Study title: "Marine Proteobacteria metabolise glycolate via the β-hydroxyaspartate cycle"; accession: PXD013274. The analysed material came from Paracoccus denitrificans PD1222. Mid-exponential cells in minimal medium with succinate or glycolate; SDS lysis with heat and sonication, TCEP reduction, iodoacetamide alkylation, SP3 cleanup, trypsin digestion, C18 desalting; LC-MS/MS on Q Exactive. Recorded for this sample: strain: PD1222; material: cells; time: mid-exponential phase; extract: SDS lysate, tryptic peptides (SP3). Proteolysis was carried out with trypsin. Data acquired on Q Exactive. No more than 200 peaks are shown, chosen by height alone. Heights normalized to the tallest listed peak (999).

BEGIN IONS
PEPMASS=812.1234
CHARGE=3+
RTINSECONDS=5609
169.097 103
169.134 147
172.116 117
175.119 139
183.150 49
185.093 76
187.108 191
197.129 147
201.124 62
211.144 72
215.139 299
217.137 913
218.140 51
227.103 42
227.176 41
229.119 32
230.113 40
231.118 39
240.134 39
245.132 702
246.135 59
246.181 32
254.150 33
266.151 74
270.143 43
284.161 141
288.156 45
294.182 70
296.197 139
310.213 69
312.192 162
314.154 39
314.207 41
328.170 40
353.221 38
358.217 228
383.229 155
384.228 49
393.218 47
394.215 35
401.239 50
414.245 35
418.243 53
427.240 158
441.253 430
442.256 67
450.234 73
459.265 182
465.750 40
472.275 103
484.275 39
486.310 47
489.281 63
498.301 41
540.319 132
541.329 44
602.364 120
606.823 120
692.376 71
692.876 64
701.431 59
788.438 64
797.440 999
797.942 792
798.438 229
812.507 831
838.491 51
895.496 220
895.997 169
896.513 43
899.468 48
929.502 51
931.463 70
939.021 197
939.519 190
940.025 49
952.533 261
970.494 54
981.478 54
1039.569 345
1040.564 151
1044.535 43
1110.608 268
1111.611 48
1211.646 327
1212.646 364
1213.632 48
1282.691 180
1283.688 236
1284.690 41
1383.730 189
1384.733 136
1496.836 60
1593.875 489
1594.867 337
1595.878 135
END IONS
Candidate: MILTVSPVPLTATASGGHVLAATAR
Posterior probability: 99%
PTMs: none; Mass error: +2.9 ppm; Intensity explained: 80%; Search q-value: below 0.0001; From protein: GSCFA domain-containing protein (Pden_2100, A1B3U8); Protein positions: 252-276; Protein's organism: Paracoccus denitrificans; Measured neutral mass: 2433.348 Da
Fragment assignments: internal VS-18 (169.097) | internal PV-28 (169.134) | y1 (175.119) | internal PL-28 (183.150) | internal SP (185.093) | internal VS (187.108) | internal PV (197.129) | internal TV (201.124) | internal PL (211.144) | internal LT (215.139) | a2 (217.137) | a2 M+1 (218.140) | internal IL (227.176) | b2 (245.132) | b2 M+1 (246.135) | internal VSP-18 (266.151) | internal TVS-18 (270.143) | internal VSP (284.161) | internal TVS (288.156) | internal PVP (294.182) | internal LTV-18 (296.197) | internal VPL (310.213) | internal PLT (312.192) | internal LTV (314.207) | b3 (358.217) | internal VSPV (383.229) | internal LTVS (401.239) | y4 (418.243) | b4-18 (441.253) | b4-18 M+1 (442.256) | b4 (459.265) | internal PLTAT (484.275) | y5 (489.281) | b5-18 (540.319) | y6 (602.364) | y15^2 (692.376) | y15^2 M+1 (692.876) | y7 (701.431) | y17-18^2 (788.438) | y17^2 (797.440) | y17^2 M+1 (797.942) | y17^2 M+2 (798.438) | y8 (838.491) | y20^2 (939.021) | y20^2 M+1 (939.519) | y20^2 M+2 (940.025) | y10 (952.533) | y11 (1039.569) | y11 M+1 (1040.564) | y12 (1110.608) | y12 M+1 (1111.611) | y13 (1211.646) | y13 M+1 (1212.646) | y14 (1282.691) | y14 M+1 (1283.688) | y14 M+2 (1284.690) | y15 (1383.730) | y15 M+1 (1384.733) | y16 (1496.836) | y17 (1593.875) | y17 M+1 (1594.867) | y17 M+2 (1595.878)